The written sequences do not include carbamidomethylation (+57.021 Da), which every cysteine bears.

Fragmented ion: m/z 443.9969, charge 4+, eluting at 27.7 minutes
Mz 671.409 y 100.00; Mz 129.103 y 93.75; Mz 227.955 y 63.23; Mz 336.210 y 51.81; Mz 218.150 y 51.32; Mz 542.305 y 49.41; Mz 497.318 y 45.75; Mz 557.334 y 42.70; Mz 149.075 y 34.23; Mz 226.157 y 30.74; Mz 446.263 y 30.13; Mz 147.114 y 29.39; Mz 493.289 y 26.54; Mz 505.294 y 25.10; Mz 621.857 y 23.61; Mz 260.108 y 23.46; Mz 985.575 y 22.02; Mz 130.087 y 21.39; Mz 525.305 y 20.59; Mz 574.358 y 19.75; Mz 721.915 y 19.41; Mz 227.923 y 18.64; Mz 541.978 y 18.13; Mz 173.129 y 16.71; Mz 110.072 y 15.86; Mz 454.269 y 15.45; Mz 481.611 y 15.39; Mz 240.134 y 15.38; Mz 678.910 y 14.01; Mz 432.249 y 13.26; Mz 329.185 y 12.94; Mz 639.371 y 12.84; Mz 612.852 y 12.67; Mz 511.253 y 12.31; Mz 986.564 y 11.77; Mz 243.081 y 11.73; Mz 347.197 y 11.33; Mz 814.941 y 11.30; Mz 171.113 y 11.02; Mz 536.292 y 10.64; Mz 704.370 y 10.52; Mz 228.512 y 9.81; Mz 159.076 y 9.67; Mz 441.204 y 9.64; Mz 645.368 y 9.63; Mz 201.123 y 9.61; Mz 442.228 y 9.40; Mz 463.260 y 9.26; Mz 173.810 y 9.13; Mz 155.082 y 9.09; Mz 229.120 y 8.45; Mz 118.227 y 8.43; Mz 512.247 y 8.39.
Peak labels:
m/z 129.103: y1-H2O
m/z 130.087: y1-NH3
m/z 147.114: y1
m/z 159.076: internal AS
m/z 201.123: y2-NH3
m/z 218.150: y2
m/z 226.157: internal PK
m/z 229.120: internal VE
m/z 243.081: b2-NH3
m/z 260.108: b2
m/z 329.185: y3-H2O
m/z 336.210: y6²⁺
m/z 347.197: y3
m/z 446.263: y4
m/z 454.269: internal PKVE
m/z 481.611: y14³⁺
m/z 493.289: y10²⁺
m/z 505.294: y15³⁺
m/z 525.305: internal PKVEA
m/z 557.334: y11²⁺
m/z 574.358: y5
m/z 612.852: y12-H2O²⁺
m/z 621.857: y12²⁺
m/z 671.409: y6
m/z 721.915: y14²⁺
m/z 985.575: y10
Leading candidate: MQASIEKGGSLPKVEAK
Estimated confidence: 0.99
PTMs: none
Elemental formula: C76H133N21O25S
Calculated monoisotopic mass: 1771.9502 Da
Mass error: +4.7 ppm
Backbone bonds with an ion: 11 of 16
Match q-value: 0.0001
Residues the ladder does not order: M1-Q2, S4-I5, G8-L11

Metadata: The study covers Mus musculus and Heterocephalus glaber. The sample: extract: in-gel tryptic digest. The protein sample was treated with trypsin for digestion. Acquisition details: instrument Orbitrap Exploris 480, fragmentation HCD.